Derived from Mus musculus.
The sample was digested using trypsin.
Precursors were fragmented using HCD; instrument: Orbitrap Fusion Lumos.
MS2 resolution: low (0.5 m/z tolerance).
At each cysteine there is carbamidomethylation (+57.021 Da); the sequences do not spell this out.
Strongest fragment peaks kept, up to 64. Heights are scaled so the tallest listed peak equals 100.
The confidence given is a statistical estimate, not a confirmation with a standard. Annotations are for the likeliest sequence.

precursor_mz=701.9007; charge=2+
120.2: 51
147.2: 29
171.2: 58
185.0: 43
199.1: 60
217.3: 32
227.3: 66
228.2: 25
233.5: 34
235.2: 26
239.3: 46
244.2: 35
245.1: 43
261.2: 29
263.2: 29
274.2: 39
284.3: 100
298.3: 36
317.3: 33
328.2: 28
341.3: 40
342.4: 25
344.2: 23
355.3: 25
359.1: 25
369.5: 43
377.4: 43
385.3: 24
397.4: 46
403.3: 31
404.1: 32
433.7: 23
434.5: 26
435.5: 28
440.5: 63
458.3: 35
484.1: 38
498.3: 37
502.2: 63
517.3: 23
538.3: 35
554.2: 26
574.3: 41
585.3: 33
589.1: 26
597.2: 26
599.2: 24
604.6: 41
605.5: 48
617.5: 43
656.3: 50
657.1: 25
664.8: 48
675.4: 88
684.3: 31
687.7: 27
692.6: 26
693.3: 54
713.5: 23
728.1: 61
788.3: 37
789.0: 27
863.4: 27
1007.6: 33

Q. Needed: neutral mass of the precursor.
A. Evaluating 2 × (m/z − 1.00728) gives 1401.787 Da.

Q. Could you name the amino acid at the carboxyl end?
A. Residue: lysine (K).

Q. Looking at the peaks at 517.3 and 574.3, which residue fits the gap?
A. The gap amounts to 57.0; the matching residue is glycine (G) at residue mass 57.0.

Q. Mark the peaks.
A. {"147.2": "y1 +K", "317.3": "y3 +GL", "404.1": "y4 +S", "517.3": "y5 +I", "574.3": "y6 +G", "675.4": "y7 +T", "788.3": "y8 +I", "274.2": "b3 +SAD", "502.2": "b5 +EV", "597.2": "b6-18"}

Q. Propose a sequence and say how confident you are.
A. SADEVLITGISGLK
How sure: 0.90
Other possibilities: none found

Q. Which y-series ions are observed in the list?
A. y1, y3, y4, y5, y6, y7 and y8.

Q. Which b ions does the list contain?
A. b3 and b5.

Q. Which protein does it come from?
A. Sorting nexin-32 (Snx32, Q80ZJ7), residues 189 to 202.

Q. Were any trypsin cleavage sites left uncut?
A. No.